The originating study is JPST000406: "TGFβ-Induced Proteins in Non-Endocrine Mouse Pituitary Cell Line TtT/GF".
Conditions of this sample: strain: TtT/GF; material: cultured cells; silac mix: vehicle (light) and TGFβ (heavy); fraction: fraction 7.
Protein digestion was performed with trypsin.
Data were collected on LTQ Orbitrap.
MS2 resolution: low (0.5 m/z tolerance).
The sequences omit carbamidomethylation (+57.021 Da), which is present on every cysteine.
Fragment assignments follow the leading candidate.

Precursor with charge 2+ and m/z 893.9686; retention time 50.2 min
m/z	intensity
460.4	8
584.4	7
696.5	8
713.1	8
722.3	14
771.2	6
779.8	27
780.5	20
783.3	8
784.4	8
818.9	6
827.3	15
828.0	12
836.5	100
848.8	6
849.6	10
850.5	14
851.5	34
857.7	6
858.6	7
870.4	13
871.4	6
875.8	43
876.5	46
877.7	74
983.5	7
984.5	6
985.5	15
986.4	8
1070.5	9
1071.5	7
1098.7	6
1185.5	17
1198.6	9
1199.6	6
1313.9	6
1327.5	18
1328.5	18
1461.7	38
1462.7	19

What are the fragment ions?
460.4  y4
696.5  y6 +HV
985.5  y9 +SSD
1098.7  y10 +L
1185.5  y11 +S
1313.9  y13 +GA
1327.5  b14
1461.7  b15 +K(+6)
836.5  b17++ +PL
784.4  b9-H2O
779.8  y16++ or b16++
986.4  y9 13C
1328.5  b14 13C
1462.7  b15 13C

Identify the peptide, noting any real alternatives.
1. LDSSAGASLSSDHVK(+6)PLP (prob. 99%)

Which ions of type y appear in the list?
y4, y6, y9, y10, y11 and y13.

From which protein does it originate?
Pyrroline-5-carboxylate reductase 1, mitochondrial (Pycr1, Q922W5), residues 292 to 309.

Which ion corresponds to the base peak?
Ion b17++ is the peak at m/z 836.5: the first 17 residues (LDSSAGASLSSDHVKPL), charge 2+.

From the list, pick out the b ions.
b14, b15 and b17.